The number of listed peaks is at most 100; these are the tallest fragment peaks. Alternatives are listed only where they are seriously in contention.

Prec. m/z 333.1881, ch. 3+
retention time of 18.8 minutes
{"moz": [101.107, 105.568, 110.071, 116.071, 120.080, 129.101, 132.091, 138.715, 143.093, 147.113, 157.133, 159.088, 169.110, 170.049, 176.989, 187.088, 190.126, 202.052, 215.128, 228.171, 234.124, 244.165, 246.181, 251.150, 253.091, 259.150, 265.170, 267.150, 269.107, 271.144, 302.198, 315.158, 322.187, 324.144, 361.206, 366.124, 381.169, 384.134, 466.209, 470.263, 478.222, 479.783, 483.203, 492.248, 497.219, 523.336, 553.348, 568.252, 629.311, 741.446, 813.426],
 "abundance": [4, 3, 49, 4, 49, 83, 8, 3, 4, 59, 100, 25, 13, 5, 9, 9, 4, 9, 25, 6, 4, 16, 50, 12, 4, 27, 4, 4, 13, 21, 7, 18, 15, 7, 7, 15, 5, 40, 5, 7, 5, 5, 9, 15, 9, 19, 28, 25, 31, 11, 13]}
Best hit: ALAIHMDVK - 0.98
PTMs: none
Formula: C44H76N12O12S
Monoisotopic mass: 996.5426 Da
Backbone bonds with an ion: 6 of 8
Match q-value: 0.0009
Measured neutral mass: 996.542 Da
Specificity: one end was not made by the enzyme
Interpreted peaks:
101.107	immonium K
110.071	immonium H
129.101	y1-H2O
147.113	y1
157.133	a2
228.171	a3
246.181	y2
315.158	y5++
322.187	internal AIH
361.206	y3
384.134	internal HMD
483.203	internal HMDV
492.248	y4
497.219	internal IHMD
629.311	y5
813.426	y7

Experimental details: Digested with trypsin.